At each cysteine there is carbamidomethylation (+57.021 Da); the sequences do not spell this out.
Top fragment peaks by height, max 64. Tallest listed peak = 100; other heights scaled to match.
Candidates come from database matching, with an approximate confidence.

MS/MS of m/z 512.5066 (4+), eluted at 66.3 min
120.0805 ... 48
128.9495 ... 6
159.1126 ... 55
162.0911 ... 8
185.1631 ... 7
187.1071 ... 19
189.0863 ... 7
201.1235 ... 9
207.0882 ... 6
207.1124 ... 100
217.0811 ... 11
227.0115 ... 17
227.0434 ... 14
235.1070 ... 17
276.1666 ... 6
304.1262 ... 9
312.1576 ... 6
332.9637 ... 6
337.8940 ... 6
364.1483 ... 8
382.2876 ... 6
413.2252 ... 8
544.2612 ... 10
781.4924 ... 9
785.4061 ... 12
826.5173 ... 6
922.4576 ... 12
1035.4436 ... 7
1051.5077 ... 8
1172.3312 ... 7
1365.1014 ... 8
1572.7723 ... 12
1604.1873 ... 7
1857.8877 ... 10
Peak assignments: 276.1666 (y2 +TR); 413.2252 (y3 +H); 207.1124 (y3^2); 544.2612 (y4 +M); 785.4061 (y6 +QI); 922.4576 (y7 +H); 1051.5077 (y8 +E); 235.1070 (b2 +SF); 304.1262 (b3-H2O); 159.1126 (internal SV-CO); 187.1071 (internal SV); 189.0863 (internal SE-CO); 201.1235 (internal IS); 217.0811 (internal SE); 364.1483 (internal SEF); 120.0805 (imm(F))
Top candidate: SFSVISEFVEHQIMHTR
Match confidence: probable
Mods: none | Formula: C91H139N25O27S | Monoisotopic mass: 2045.9993 Da | Cleavages seen: 7 of 16 | Species: Homo sapiens | Precursor neutral mass: 2045.997 Da

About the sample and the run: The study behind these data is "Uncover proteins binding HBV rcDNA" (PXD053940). The sample originates from Homo sapiens. Sample details: strain: HepG2-NTCP-K7; material: cell extract; time: 5 min; extract: streptavidin bead pull-down, urea elution. Enzymatic digestion was performed using trypsin. Instrument: Orbitrap Exploris 480 (fragmentation by HCD).